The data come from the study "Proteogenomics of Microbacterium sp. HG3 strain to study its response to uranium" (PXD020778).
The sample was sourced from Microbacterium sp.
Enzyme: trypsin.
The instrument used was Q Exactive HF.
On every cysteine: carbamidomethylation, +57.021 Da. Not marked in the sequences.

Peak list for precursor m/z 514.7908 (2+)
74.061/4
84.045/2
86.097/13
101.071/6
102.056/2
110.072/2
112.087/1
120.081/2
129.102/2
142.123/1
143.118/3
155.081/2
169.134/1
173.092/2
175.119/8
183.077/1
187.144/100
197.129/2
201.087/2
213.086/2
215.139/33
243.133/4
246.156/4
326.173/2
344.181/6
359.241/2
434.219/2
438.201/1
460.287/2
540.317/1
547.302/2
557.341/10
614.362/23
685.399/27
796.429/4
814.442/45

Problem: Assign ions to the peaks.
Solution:
175.119,y1
246.156,y2
359.241,y3
460.287,y4
557.341,y5
614.362,y6
685.399,y7
814.442,y8
215.139,b2
344.181,b3
540.317,y5-NH3
796.429,y8-H2O
197.129,b2-H2O
326.173,b3-H2O
74.061,a1
187.144,a2
155.081,GP internal
173.092,EA-CO internal
183.077,EA-H2O internal
201.087,EA internal
243.133,LE internal
84.045,Imm-E-H2O
86.097,Imm-L/I
102.056,Imm-E
112.087,Imm-R-NH3

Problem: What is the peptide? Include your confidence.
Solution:
#1 TLEAGPTLAR 0.99